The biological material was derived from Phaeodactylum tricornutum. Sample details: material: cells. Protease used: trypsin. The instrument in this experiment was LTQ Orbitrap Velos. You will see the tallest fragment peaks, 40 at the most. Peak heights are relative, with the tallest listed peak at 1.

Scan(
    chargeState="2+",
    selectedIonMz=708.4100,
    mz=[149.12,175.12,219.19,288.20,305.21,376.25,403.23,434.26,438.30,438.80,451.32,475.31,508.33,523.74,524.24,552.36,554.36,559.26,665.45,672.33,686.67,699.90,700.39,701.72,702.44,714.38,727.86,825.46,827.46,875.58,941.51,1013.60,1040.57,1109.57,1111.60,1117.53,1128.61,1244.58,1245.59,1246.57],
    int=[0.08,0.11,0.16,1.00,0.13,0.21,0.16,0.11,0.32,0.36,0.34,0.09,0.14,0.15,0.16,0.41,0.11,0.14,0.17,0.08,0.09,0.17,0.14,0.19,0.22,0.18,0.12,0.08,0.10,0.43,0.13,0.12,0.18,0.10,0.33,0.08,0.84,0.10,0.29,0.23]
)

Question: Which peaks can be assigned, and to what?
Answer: 175.12 (y1) | 288.20 (y2) | 403.23 (y3) | 714.38 (y6) | 827.46 (y7) | 941.51 (y8) | 1040.57 (y9) | 376.25 (b1) | 475.31 (b2) | 702.44 (b4) | 1013.60 (b7) | 1128.61 (b8) | 1111.60 (b8-NH3) | 699.90 (precursor-NH3 2+) | 305.21 (intact tag)

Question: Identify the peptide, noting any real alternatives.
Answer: [iTRAQ8plex]-AVNIPVDDLR
ID confidence: 99%
Other candidates: -

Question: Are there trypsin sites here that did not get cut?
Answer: Missed sites: 0.